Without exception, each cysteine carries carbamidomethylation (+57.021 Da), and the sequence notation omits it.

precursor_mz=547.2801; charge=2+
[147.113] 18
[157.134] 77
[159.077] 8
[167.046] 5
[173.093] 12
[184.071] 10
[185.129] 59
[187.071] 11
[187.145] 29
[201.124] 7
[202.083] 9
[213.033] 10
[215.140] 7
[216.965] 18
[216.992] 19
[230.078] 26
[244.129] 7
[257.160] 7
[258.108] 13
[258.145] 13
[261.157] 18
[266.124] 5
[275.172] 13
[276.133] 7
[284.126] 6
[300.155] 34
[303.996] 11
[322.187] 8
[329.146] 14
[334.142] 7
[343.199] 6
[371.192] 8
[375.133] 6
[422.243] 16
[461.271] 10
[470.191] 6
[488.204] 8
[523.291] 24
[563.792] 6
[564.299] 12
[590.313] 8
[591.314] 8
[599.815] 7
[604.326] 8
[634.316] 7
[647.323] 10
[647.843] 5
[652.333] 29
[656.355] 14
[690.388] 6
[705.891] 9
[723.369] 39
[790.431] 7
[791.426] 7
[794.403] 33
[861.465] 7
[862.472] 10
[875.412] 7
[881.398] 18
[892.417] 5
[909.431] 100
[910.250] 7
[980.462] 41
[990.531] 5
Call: LADAAETFQK
Chance of being right: 99%
PTMs: none
Elemental formula: C48H76N12O17
Theoretical neutral mass: 1092.5451 Da
Explained intensity: 58%
Bond coverage: 9 of 9
From protein: Calcium voltage-gated channel auxiliary subunit alpha2delta 2 (CACNA2D2, F1MX37)
Taxon: Bos taurus
Precursor neutral mass: 1092.546 Da
Assignments:
[147.113] 18 y1
[157.134] 77 a2
[159.077] 8 int. AD-CO
[167.046] 5 ?
[173.093] 12 ?
[184.071] 10 ?
[185.129] 59 b2
[187.071] 11 int. AD
[187.145] 29 ?
[201.124] 7 ?
[202.083] 9 ?
[213.033] 10 ?
[215.140] 7 ?
[216.965] 18 ?
[216.992] 19 ?
[230.078] 26 ?
[244.129] 7 ?
[257.160] 7 y2-H2O
[258.108] 13 int. ADA
[258.145] 13 y2-NH3
[261.157] 18 ?
[266.124] 5 ?
[275.172] 13 y2
[276.133] 7 int. FQ
[284.126] 6 ?
[300.155] 34 b3
[303.996] 11 ?
[322.187] 8 ?
[329.146] 14 int. ADAA
[334.142] 7 ?
[343.199] 6 a4
[371.192] 8 b4
[375.133] 6 ?
[422.243] 16 y3
[461.271] 10 ?
[470.191] 6 ?
[488.204] 8 ?
[523.291] 24 y4
[563.792] 6 ?
[564.299] 12 ?
[590.313] 8 ?
[591.314] 8 ?
[599.815] 7 ?
[604.326] 8 ?
[634.316] 7 y5-H2O
[647.323] 10 ?
[647.843] 5 ?
[652.333] 29 y5
[656.355] 14 ?
[690.388] 6 ?
[705.891] 9 ?
[723.369] 39 y6
[790.431] 7 ?
[791.426] 7 ?
[794.403] 33 y7
[861.465] 7 ?
[862.472] 10 ?
[875.412] 7 ?
[881.398] 18 ?
[892.417] 5 ?
[909.431] 100 y8
[910.250] 7 ?
[980.462] 41 y9
[990.531] 5 ?

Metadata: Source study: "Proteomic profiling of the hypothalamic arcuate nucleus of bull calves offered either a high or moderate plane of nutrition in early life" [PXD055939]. The sample under study is from Bos taurus. Conditions of this sample: material: hypothalamic arcuate nucleus. Proteins were digested with trypsin. Acquired on Q Exactive HF with HCD.